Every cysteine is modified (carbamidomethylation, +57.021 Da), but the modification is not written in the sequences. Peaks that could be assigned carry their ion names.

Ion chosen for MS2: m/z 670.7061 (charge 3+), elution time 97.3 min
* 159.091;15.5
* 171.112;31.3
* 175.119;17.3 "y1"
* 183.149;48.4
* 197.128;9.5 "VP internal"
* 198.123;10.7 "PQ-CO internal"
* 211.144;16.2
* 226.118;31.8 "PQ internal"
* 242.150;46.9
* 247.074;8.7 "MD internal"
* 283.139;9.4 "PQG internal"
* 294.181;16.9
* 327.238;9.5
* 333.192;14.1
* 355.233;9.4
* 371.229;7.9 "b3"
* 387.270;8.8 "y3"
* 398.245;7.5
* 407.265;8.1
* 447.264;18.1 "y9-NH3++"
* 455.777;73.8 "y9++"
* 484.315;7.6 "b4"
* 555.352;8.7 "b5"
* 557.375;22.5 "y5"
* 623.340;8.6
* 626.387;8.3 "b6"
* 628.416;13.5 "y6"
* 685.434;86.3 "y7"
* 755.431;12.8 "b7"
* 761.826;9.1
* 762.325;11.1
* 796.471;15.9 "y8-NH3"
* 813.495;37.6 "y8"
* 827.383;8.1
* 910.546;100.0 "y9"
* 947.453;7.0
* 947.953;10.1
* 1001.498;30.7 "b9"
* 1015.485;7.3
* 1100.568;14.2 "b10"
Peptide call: LKEIAAEMDVPQGAGLIVR 99%
Mods: none | Precursor mass error: -0.7 ppm | Order not fixed by the main ion series: L1-E3, M8-D9, G15-L16, I17-V18
Probably mixed in: IGALLQGSHDNYDTDLFK (3+, m/z 669.66): 171.112: b2; 242.150: b3; 294.181: y2; 355.233: b4; 407.265: y3; 623.340: y5

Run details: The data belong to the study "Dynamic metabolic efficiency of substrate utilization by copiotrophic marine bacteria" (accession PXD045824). Species listed for the study: Alteromonas macleodii and Ruegeria pomeroyi DSS-3. The sample: strain: DSS-3; material: cells; medium: acetate. Peptides were produced with trypsin as the protease. These spectra were measured on Orbitrap Fusion.